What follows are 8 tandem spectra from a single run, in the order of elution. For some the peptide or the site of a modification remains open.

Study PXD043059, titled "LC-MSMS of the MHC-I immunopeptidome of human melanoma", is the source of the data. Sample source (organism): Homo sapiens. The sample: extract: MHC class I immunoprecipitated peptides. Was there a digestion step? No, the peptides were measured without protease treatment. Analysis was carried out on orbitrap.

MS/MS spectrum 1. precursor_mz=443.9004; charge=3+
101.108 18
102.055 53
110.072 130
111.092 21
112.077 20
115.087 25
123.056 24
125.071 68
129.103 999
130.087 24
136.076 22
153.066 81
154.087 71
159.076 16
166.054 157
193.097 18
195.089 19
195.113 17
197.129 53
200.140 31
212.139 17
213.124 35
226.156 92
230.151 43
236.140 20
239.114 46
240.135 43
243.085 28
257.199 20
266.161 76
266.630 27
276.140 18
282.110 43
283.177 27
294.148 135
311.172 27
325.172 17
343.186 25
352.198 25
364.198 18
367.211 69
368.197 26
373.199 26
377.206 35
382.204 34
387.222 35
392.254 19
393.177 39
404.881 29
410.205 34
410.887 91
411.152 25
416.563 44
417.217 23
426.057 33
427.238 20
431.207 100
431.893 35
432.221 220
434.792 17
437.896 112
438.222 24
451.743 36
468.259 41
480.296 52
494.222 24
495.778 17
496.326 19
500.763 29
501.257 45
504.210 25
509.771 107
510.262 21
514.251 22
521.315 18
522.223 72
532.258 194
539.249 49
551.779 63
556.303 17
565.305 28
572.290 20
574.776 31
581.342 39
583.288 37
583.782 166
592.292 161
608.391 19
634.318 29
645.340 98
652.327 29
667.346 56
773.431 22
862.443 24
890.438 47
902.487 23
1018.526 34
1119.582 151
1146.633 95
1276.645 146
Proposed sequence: unassigned

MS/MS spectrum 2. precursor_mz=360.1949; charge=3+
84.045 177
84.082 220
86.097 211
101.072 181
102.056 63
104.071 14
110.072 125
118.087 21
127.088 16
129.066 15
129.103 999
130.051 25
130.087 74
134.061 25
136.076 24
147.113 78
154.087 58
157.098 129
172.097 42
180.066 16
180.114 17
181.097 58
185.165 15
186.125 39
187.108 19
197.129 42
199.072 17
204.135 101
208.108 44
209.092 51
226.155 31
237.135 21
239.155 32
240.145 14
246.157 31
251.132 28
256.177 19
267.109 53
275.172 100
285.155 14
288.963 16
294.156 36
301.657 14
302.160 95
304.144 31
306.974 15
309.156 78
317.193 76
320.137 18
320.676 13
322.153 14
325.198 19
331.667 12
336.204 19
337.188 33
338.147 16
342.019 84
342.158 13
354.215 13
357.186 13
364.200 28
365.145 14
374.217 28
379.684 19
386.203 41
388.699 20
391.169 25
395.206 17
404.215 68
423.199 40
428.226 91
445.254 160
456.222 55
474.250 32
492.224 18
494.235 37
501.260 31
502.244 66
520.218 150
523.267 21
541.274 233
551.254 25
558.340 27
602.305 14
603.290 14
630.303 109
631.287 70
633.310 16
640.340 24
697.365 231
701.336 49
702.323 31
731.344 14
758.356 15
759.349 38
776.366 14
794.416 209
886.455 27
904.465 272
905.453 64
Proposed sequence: GVQPGVHEAGK (confidence 0.99)
Cleavages seen: 9 of 10
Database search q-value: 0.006
Residues the ladder does not order: G1-V2
What each peak is: a2 = 129.103 | y9-H2O = 904.465 | y5 = 541.274 | y7 = 697.365 | imm(K-NH3) = 84.082 | y8 = 794.416 | imm(Q) = 101.072 | imm(E-H2O) = 84.045 | b2 = 157.098 | imm(H) = 110.072 | y2 = 204.135 | y3 = 275.172 | y1 = 147.113 | y1-NH3 = 130.087 | y4 = 404.215 | y9-NH3 = 905.453 | imm(E) = 102.056 | int HE = 267.109 | y4-H2O = 386.203 | int GVHE = 423.199 | y2-H2O = 186.125 | int GVH = 294.156 | b4-H2O = 364.200 | y6 = 640.340 | y5-H2O = 523.267 | int VH = 237.135 | y2-NH3 = 187.108 | int HEA-H2O = 320.137 | int HEA = 338.147 | int AG = 129.066 | b3 = 285.155 | y6²⁺ = 320.676

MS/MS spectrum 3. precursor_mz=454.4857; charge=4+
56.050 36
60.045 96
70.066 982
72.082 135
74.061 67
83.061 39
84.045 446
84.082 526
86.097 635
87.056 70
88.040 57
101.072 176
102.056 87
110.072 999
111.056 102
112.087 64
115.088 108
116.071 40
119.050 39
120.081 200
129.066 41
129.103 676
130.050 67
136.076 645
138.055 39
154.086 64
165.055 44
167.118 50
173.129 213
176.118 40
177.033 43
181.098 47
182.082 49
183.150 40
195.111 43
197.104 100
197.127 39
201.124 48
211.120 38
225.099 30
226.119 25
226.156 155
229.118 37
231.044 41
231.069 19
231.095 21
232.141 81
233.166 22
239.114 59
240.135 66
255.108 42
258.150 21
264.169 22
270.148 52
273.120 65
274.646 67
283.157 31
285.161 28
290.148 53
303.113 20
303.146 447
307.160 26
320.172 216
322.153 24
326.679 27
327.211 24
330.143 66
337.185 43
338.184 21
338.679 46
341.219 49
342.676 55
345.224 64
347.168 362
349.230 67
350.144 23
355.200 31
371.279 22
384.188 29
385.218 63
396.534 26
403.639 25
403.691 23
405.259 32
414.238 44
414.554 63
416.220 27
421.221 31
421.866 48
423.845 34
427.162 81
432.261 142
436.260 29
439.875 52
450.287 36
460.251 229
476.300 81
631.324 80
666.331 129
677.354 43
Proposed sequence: YRIDQPKETHSIGRD (confidence 0.90)
Cleavages seen: 7 of 14
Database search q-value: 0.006
Residues the ladder does not order: Y1-R2, I3-D4, P6-T9, H10-S11, R14-D15
What each peak is: imm(H) = 110.072 | imm(P) = 70.066 | imm(Y) = 136.076 | imm(L/I) = 86.097 | imm(K-NH3) = 84.082 | b2-NH3 = 303.146 | imm(E-H2O) = 84.045 | y3 = 347.168 | y4 = 460.251 | b2 = 320.172 | int SI-CO = 173.129 | imm(Q) = 101.072 | int PK = 226.156 | y6-H2O = 666.331 | int HS-CO = 197.104 | imm(S) = 60.045 | imm(E) = 102.056 | b4²⁺ = 274.646 | imm(T) = 74.061 | y3-NH3 = 330.143 | y2-NH3 = 273.120 | imm(R-NH3) = 112.087 | int RID = 385.218 | int TH = 239.114 | imm(D) = 88.040 | y6²⁺ = 342.676 | y2 = 290.148 | int SI = 201.124 | b5²⁺ = 338.679 | int TH-CO = 211.120 | int ID = 229.118 | a3 = 405.259 | int PKE = 355.200 | int HS = 225.099 | int QP = 226.119 | int HSI = 338.184

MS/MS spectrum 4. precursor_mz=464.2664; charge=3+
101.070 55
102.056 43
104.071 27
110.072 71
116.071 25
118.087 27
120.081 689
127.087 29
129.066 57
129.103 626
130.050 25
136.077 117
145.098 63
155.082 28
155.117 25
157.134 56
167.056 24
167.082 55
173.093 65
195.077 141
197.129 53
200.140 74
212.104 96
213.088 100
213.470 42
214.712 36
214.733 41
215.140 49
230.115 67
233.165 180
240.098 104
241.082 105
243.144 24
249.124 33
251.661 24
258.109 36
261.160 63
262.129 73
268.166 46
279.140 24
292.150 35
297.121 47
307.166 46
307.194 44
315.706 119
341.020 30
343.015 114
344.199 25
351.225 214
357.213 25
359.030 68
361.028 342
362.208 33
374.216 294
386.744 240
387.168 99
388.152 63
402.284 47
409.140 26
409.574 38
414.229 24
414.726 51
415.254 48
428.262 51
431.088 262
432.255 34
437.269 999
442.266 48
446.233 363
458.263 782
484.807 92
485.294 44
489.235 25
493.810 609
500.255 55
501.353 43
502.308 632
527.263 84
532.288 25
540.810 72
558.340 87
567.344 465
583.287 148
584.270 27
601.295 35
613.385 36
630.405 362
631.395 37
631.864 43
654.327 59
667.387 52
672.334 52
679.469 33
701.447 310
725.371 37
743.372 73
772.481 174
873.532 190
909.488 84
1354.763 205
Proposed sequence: QEFLTAAKKARAG (confidence 0.99)
Cleavages seen: 9 of 12
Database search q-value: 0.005
Residues the ladder does not order: A10-G13
What each peak is: y9²⁺ = 437.269 | parent-H2O³⁺ = 458.263 | imm(F) = 120.081 | y5 = 502.308 | y10²⁺ = 493.810 | y11²⁺ = 567.344 | y6 = 630.405 | y7 = 701.447 | y4 = 374.216 | y8²⁺ = 386.744 | y7²⁺ = 351.225 | y9 = 873.532 | int FL-CO = 233.165 | y8 = 772.481 | y6²⁺ = 315.706 | b2-NH3 = 241.082 | b2-H2O = 240.098 | b3-H2O = 387.168 | y10-H2O²⁺ = 484.807 | y11-H2O²⁺ = 558.340 | int AK = 200.140 | b7-H2O = 743.372 | a2 = 230.115 | int TA = 173.093 | b3-NH3 = 388.152 | int FL = 261.160 | int TA-CO = 145.098 | y2-H2O = 129.066 | a1 = 101.070 | b4-H2O = 500.255 | int LT-H2O = 197.129 | b6-H2O = 672.334 | y9-H2O²⁺ = 428.262 | int LT = 215.140 | y6-NH3²⁺ = 307.194 | y10-NH3²⁺ = 485.294 | imm(E) = 102.056 | y12²⁺ = 631.864 | y6-NH3 = 613.385 | b2 = 258.109 | b5-H2O = 601.295 | int FLT = 362.208 | int TA-H2O = 155.082 | int FLT-H2O = 344.199 | int LTAA = 357.213 | y5²⁺ = 251.661 | y5-NH3²⁺ = 243.144

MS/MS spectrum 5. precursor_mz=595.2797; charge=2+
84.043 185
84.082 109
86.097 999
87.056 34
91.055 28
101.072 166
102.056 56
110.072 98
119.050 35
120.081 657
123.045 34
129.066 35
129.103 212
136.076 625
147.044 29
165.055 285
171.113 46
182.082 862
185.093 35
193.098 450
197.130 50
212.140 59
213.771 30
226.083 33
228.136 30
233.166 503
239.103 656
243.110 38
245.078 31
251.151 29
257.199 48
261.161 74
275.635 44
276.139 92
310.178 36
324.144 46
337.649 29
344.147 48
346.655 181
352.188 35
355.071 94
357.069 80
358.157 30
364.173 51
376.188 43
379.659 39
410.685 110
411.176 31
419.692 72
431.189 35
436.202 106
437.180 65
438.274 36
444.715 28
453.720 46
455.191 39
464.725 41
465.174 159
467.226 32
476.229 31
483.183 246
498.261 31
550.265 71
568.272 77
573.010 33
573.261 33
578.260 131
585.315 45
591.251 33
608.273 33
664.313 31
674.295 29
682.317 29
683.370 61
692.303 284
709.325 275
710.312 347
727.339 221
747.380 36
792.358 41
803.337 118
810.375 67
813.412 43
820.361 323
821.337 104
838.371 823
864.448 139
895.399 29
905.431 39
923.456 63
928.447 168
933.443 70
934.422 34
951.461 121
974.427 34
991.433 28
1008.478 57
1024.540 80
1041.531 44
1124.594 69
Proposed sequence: ETDHINQIGY (confidence 0.95)
Cleavages seen: 5 of 9
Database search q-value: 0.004
Residues the ladder does not order: E1-H4, I5-N6
What each peak is: imm(L/I) = 86.097 | y1 = 182.082 | b7 = 838.371 | y2 = 239.103 | imm(Y) = 136.076 | b6 = 710.312 | b7-H2O = 820.361 | b6-H2O = 692.303 | b4 = 483.183 | imm(E-H2O) = 84.043 | b6-H2O²⁺ = 346.655 | imm(Q) = 101.072 | b4-H2O = 465.174 | b5-H2O = 578.260 | b8 = 951.461 | b7-H2O²⁺ = 410.685 | imm(H) = 110.072 | b7²⁺ = 419.692 | b8-H2O = 933.443 | a7 = 810.375 | a8 = 923.456 | b9 = 1008.478 | a1 = 102.056 | int IG = 171.113 | a4 = 455.191 | int NQ = 243.110 | y3 = 352.188 | b8-NH3 = 934.422 | imm(N) = 87.056 | b8-H2O²⁺ = 467.226 | b8²⁺ = 476.229 | b7-NH3²⁺ = 411.176 | int IN = 228.136 | int HI = 251.151 | a6 = 682.317

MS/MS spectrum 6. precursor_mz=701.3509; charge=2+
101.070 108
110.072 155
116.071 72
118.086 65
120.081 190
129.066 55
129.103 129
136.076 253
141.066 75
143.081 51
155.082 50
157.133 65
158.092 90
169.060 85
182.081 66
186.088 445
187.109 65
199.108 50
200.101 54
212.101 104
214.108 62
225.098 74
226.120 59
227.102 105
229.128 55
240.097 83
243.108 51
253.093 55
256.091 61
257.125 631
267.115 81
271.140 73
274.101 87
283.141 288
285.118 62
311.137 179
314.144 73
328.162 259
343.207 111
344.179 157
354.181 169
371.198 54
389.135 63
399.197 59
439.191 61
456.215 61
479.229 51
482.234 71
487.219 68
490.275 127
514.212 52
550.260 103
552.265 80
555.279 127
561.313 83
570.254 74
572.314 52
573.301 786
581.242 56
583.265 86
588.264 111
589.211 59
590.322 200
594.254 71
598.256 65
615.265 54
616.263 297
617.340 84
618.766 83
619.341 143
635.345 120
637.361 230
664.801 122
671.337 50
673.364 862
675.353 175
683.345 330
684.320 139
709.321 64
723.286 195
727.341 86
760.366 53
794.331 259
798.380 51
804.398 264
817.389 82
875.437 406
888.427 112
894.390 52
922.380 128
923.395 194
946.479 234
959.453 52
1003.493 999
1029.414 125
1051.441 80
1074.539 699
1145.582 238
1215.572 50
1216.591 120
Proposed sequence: ANAAAGAAENAFRAP (confidence 0.99)
Cleavages seen: 13 of 14
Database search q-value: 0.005
Residues the ladder does not order: A1-N2
What each peak is: y10 = 1003.493 | y11 = 1074.539 | b3 = 257.125 | b2 = 186.088 | y8 = 875.437 | y7 = 804.398 | b4 = 328.162 | y12 = 1145.582 | y9 = 946.479 | imm(F) = 120.081 | b4-NH3 = 311.137 | y6 = 675.353 | y4 = 490.275 | y13 = 1216.591 | y3 = 343.207 | int AG-CO = 101.070 | a2 = 158.092 | b9 = 727.341 | b2-NH3 = 169.060 | b3-NH3 = 240.097 | y5 = 561.313 | int AAAG = 271.140 | y1 = 116.071 | y2 = 187.109 | b9-H2O = 709.321 | b6-NH3 = 439.191 | b6 = 456.215 | b5 = 399.197 | a3 = 229.128 | int AG = 129.066 | int AAG = 200.101 | b11-H2O = 894.390 | int AA = 143.081 | b13 = 1215.572

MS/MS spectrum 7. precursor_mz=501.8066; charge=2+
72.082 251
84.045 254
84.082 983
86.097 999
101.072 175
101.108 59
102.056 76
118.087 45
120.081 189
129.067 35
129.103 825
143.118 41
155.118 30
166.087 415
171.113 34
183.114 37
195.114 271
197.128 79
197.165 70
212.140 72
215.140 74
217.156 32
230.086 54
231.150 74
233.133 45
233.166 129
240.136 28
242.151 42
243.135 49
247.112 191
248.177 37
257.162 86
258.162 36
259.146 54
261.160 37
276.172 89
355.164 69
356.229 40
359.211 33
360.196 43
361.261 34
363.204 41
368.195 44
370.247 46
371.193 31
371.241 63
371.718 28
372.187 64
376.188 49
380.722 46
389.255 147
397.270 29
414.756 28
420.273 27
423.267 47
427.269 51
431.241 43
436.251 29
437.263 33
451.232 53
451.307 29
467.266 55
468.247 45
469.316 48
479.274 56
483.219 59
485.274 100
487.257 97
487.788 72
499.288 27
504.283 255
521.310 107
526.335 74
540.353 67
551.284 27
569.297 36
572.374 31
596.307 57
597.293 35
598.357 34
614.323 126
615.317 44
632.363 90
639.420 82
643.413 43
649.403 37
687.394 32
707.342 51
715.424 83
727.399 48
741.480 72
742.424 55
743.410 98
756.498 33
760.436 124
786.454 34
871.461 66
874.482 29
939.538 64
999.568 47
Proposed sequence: VM[Oxidation]IAGKVAVV (confidence 0.80)
What each peak is: imm(L/I) = 86.097 | imm(K-NH3) = 84.082 | imm(V) = 72.082 | b2 = 247.112 | b7 = 715.424 | imm(K) = 101.108 | y1 = 118.087 | y7 = 643.413 | b3 = 360.196 | b2-CH4SO = 183.114 | b8 = 786.454 | y8 = 756.498 | y2 = 217.156 | y6 = 572.374

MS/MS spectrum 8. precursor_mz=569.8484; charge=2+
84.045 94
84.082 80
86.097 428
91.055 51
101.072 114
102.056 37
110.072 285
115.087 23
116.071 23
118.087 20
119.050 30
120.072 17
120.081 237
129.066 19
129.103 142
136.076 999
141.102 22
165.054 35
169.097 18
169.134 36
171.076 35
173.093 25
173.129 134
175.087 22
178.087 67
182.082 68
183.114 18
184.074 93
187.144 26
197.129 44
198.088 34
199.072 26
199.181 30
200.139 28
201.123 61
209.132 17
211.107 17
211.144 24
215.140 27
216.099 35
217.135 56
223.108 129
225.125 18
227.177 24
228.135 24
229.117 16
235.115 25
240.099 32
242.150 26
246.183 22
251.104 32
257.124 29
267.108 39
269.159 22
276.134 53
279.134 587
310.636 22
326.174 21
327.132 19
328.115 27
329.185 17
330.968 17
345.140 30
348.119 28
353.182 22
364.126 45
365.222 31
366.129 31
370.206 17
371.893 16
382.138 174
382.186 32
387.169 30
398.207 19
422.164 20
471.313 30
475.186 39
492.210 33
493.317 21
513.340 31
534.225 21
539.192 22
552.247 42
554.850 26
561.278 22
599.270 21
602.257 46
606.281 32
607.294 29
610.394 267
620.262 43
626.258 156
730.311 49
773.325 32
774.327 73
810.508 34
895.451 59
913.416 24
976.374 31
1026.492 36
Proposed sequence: SLQSLPPGIKV (confidence 0.45)
What each peak is: imm(L/I) = 86.097 | y6 = 610.394 | a2 = 173.129 | imm(Q) = 101.072 | imm(Q-NH3) = 84.045 | imm(K-NH3) = 84.082 | b2 = 201.123 | y8 = 810.508 | y5 = 513.340 | y2 = 246.183 | y1 = 118.087 | b4-H2O = 398.207 | b2-H2O = 183.114 | b3 = 329.185